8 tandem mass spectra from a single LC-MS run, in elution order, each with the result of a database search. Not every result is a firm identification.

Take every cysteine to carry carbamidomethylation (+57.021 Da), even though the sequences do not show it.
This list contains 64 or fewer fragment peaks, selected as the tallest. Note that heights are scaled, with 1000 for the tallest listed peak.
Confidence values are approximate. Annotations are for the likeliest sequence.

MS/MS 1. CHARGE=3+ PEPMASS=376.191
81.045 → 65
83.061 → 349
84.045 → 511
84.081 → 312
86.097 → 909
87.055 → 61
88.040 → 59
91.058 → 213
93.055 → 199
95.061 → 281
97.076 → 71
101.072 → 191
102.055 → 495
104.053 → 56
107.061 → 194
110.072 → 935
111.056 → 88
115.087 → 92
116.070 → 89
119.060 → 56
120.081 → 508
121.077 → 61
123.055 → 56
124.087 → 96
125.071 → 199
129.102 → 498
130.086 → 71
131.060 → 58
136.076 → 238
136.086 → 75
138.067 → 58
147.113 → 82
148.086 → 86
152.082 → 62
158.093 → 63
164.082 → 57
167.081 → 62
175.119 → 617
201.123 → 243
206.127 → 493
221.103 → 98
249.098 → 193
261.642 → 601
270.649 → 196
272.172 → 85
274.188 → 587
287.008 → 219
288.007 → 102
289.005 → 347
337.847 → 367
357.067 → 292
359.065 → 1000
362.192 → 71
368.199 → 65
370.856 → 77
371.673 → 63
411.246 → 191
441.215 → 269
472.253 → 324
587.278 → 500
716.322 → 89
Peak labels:
84.045 Imm-E-H2O
86.097 Imm-L/I
88.040 a1
102.055 Imm-E
110.072 Imm-H
158.093 y1-NH3
175.119 y1
201.123 a2
206.127 y3 2+
261.642 y4-H2O 2+
270.649 y4 2+
274.188 y2
337.847 y8 3+
368.199 b3-NH3
371.673 y6 2+
411.246 y3
441.215 y7-NH3 2+
472.253 b4
587.278 b5
716.322 b6
Candidates, best first:
1) DLRSDEHVR	confident
Intensity explained: 52%
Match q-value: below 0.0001

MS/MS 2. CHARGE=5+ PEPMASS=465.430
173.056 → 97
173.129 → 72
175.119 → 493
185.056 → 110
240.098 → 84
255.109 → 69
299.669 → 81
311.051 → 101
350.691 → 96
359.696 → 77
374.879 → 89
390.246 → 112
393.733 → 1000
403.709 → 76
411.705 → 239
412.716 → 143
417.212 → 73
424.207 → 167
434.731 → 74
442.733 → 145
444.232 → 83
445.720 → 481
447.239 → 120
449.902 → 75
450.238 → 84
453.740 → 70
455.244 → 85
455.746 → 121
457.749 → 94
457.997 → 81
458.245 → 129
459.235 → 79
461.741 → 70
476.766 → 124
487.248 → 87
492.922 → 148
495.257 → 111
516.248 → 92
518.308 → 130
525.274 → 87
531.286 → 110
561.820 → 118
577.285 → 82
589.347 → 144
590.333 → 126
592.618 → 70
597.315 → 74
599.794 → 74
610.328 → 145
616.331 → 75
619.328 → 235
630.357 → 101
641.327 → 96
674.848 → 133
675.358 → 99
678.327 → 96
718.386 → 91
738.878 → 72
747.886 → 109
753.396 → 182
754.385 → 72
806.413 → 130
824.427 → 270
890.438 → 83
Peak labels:
299.669 y5 2+
374.879 y10 3+
403.709 y7-H2O 2+
412.716 y7 2+
476.766 y8 2+
561.820 y10 2+
610.328 y11-H2O 2+
619.328 y11 2+
674.848 y12-NH3 2+
738.878 y13-H2O 2+
747.886 y13 2+
806.413 y7-H2O
824.427 y7
Candidates, best first:
1) NDDDQKIEQDGIKPEDKAHK	probable
Intensity explained: 20%
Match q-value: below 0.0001
Source protein: Neuromodulin (GAP43, P17677)

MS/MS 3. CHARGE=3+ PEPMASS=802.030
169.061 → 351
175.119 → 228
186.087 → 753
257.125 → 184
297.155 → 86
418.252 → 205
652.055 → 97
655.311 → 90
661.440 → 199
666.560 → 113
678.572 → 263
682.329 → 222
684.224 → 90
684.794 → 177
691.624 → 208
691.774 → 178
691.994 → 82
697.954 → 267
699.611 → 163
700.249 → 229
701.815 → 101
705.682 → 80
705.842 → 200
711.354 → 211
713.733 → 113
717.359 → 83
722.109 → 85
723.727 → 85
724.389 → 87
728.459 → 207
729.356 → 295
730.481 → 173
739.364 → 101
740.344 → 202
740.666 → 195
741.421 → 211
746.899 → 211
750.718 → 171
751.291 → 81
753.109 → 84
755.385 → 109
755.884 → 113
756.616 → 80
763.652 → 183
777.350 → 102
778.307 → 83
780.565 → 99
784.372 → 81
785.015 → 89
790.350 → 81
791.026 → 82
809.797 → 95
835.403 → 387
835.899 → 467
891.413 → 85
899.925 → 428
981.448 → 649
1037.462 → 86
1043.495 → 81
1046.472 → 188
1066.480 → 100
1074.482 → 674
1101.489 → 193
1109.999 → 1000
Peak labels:
169.061 b2-NH3
175.119 y1
186.087 b2
257.125 b3
418.252 y3
705.842 y13 2+
755.385 y14 2+
755.884 y14 2+ 13C
835.403 y15 2+
835.899 y15 2+ 13C
899.925 y16 2+
981.448 y17 2+
1037.462 y18-NH3 2+
1074.482 y19 2+
1101.489 y20-NH3 2+
1109.999 y20 2+
Candidates, best first:
1) GQAGEYECVTHNGVNSAPDSRR	probable
Intensity explained: 47%
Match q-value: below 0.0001

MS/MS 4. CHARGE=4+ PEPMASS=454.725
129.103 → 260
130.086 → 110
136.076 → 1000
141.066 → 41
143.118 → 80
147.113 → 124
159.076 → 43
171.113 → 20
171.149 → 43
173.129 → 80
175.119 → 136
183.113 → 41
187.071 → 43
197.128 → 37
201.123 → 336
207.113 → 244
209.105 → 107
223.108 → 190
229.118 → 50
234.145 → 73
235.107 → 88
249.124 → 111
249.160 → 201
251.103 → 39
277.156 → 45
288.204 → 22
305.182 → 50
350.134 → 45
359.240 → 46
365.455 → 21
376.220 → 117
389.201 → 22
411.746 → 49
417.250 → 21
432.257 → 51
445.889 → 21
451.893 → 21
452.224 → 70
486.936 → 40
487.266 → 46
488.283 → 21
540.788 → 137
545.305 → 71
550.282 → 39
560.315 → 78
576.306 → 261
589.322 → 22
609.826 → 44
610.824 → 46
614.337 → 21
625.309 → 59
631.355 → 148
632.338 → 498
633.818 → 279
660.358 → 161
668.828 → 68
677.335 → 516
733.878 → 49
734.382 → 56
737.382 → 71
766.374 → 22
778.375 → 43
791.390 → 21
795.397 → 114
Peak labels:
136.076 Imm-Y
159.076 int AD-CO
173.129 int LS-CO
175.119 y1
183.113 int LS-H2O
187.071 int AD
201.123 int LS
207.113 a2
229.118 int DL
235.107 b2
288.204 y2
350.134 b3
359.240 y3
451.893 y12 3+
488.283 y4
540.788 y9 2+
576.306 y10 2+
625.309 y11-NH3 2+
633.818 y11 2+
668.828 y12-NH3 2+
677.335 y12 2+
733.878 y13 2+
734.382 y13 2+ 13C
791.390 y14 2+
Candidates, best first:
1) YADLSDAANRNHEALR	confident
Intensity explained: 52%
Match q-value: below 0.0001

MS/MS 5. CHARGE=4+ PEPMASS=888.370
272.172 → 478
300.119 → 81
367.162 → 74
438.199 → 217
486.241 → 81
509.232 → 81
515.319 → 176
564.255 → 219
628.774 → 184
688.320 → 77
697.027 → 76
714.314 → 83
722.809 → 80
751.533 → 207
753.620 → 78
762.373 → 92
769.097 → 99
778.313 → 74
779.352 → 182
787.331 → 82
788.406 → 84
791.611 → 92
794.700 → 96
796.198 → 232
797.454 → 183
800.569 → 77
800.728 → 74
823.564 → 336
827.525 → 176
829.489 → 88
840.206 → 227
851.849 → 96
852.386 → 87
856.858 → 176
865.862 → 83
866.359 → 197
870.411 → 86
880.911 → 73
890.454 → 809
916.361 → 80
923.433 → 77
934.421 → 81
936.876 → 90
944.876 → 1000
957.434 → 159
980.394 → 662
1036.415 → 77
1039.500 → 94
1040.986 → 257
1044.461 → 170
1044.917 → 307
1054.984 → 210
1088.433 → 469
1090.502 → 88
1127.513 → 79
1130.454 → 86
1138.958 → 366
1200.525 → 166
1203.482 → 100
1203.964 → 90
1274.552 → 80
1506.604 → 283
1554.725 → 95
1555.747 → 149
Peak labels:
722.809 y12 2+
762.373 y6
778.313 y13-H2O 2+
787.331 y13 2+
851.849 y14 2+
916.361 y15 2+
934.421 y8
944.876 y16 2+
957.434 b9
980.394 y17 2+
1036.415 y18-NH3 2+
1044.461 b10
1044.917 y18 2+
1088.433 y19 2+
1127.513 b11-H2O
1130.454 y20-NH3 2+
1138.958 y20 2+
1200.525 y10
1203.482 y21 2+
1274.552 b12
Candidates, best first:
1) TPTPLM[+15.9949]ANDSTETSEAGEEEEDHEGDSENKER	probable
Intensity explained: 38%
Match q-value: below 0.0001

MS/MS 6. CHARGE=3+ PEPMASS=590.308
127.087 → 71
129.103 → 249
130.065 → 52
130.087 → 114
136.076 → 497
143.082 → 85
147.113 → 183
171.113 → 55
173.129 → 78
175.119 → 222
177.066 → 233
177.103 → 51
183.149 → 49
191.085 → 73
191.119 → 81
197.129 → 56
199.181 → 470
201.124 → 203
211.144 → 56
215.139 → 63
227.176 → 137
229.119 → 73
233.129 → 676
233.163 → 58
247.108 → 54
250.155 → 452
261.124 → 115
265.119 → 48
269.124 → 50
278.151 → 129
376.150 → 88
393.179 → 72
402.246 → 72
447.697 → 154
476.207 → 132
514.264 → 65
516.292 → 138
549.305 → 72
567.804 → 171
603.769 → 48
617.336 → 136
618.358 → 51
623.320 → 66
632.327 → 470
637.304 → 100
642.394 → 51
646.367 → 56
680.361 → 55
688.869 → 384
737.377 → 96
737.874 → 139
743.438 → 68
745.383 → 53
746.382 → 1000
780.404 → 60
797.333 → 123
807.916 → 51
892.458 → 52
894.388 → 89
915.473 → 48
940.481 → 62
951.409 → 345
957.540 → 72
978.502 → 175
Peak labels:
129.103 y1-H2O
130.087 y1-NH3
147.113 y1
173.129 a2
201.124 b2
261.124 y2-NH3
278.151 y2
376.150 y3-NH3
393.179 y3
Candidates, best first:
1) ISAEIMWTLFALDMK	possible

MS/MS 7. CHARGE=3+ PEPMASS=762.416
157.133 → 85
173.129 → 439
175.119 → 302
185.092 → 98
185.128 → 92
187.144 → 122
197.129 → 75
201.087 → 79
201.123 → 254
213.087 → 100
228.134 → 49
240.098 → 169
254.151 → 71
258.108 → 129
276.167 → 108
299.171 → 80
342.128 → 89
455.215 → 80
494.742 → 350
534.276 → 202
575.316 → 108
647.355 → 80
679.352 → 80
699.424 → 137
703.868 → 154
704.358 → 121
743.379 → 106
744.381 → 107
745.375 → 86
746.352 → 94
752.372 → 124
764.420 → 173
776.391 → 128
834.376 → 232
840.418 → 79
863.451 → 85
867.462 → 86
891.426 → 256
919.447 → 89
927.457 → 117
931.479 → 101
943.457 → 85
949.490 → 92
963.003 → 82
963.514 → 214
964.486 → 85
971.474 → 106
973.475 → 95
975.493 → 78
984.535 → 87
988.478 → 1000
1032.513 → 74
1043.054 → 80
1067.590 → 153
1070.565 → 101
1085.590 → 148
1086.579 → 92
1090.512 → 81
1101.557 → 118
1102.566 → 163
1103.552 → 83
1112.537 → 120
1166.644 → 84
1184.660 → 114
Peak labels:
173.129 a2
185.092 int PD-CO
201.123 b2
213.087 int PD
228.134 int LN
342.128 int PDE
455.215 int LPDE
494.742 y8 2+
534.276 y4
647.355 y5
743.379 b7
776.391 y6
867.462 b16-H2O 2+
891.426 y7
984.535 b9
988.478 y8
1043.054 y18 2+
1067.590 b10-H2O
1085.590 b10
1101.557 y9
1102.566 y9 13C
1166.644 b11-H2O
1184.660 b11
Candidates, best first:
1) SLSLNNNKLTVLPDEICNLK	possible
2) SLSLNNNKLTVLPDELCNLK	possible

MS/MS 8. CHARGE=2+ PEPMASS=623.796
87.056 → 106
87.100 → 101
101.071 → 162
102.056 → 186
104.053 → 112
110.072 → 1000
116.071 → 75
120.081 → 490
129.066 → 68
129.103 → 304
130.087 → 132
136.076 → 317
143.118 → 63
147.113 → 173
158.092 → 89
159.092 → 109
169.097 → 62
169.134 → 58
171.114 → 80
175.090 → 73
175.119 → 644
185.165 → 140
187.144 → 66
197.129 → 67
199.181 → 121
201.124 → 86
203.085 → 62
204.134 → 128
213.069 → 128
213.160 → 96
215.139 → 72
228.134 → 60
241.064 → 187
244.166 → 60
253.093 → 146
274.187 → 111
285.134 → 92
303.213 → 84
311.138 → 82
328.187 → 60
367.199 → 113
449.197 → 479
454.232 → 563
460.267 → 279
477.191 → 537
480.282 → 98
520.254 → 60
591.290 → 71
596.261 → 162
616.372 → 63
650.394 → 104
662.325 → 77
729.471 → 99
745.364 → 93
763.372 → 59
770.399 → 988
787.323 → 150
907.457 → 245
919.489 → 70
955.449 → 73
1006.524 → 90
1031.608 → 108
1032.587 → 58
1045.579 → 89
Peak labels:
87.056 Imm-N
101.071 a1
102.056 Imm-E
158.092 y1-NH3
175.119 y1
274.187 y2
Candidates, best first:
1) QNLCVNEDVR	possible

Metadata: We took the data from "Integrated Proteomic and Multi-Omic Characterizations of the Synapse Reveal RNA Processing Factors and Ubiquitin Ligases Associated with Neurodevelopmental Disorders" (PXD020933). The study covers Homo sapiens and Mus musculus. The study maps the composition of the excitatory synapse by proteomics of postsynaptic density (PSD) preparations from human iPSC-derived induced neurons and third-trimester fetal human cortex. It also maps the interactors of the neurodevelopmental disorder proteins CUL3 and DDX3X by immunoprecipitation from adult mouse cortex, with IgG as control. Conditions of this sample: strain: hiPSC-derived induced neurons; material: induced neurons; time: 3 weeks; extract: postsynaptic density fraction. Peptides were generated by digestion with trypsin. Spectra were acquired by HCD fragmentation; the instrument was Q Exactive.